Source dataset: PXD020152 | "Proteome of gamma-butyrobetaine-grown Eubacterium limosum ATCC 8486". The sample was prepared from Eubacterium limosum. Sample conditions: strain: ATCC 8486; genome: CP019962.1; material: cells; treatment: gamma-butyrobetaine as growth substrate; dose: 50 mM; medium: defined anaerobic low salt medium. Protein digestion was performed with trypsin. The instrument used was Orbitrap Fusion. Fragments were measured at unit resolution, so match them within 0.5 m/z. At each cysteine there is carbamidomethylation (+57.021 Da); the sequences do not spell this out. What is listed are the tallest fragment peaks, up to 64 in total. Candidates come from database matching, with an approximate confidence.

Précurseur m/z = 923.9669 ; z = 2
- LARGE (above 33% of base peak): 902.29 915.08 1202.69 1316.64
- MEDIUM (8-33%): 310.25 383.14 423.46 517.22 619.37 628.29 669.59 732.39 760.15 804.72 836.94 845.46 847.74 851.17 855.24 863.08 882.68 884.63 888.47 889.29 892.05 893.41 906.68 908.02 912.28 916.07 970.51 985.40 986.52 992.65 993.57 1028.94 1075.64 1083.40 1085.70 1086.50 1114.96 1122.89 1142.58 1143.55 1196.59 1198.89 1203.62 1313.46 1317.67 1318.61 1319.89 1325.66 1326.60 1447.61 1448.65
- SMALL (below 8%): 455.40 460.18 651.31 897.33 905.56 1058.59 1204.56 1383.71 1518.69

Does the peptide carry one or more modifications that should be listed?
No modifications to list.

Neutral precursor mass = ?
Neutral mass: 1845.919 Da; formula: (m/z − 1.00728) × 2.

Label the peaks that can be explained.
y5 at 619.37, y6 +L at 732.39, y7 +L at 845.46, y8 +F at 992.65, y10 +PL at 1202.69, y11 +N at 1316.64, y12 +M at 1447.61, y13 +A at 1518.69, y13++ at 760.15, b4-NH3 at 383.14, b6-NH3 at 628.29, b9-NH3 at 985.40, b12-H2O at 1325.66, p-H2O++ at 915.08, y8 13C at 993.57, y10 13C at 1203.62, y11 13C at 1317.67

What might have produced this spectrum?
QAEAMNPLFLLDEIDK, firm, 99%

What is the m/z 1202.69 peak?
m/z 1202.69 is identified as y10, representing the last 10 residues (PLFLLDEIDK), charge 1+.

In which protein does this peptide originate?
Lon protease (lon1_2, A0A6N3BF45), residues 431 to 446; it is shared, with other genes numbering 1.